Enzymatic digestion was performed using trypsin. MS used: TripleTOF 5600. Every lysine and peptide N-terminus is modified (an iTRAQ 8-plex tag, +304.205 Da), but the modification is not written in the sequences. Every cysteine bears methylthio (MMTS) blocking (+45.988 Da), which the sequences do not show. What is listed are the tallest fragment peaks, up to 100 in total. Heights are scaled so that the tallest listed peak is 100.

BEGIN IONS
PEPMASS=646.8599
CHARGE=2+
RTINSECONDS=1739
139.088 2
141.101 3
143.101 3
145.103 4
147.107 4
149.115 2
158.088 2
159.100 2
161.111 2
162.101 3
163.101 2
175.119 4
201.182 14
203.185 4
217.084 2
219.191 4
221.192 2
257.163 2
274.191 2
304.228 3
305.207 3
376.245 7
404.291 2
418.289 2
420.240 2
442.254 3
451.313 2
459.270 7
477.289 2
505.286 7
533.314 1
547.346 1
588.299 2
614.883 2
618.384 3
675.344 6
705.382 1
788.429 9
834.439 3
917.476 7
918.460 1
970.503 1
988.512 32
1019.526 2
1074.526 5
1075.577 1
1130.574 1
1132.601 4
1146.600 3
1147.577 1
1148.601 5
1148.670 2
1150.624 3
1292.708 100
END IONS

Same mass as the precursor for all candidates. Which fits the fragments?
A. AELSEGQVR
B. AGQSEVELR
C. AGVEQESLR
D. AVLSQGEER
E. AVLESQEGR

Answer: A (AELSEGQVR). b and y ions that find a matching peak: 12 for A, 3 for B, 3 for C, 3 for D and 3 for E.

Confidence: 0.99
Marked peaks:
y1	175.119
y2	274.191
y4	459.270
y5	588.299
y6	675.344
y7	788.429
y8	917.476
b1	376.245
b2	505.286
b3	618.384
b5	834.439
b7	1019.526
y2-NH3	257.163
a2	477.289
precursor	1292.708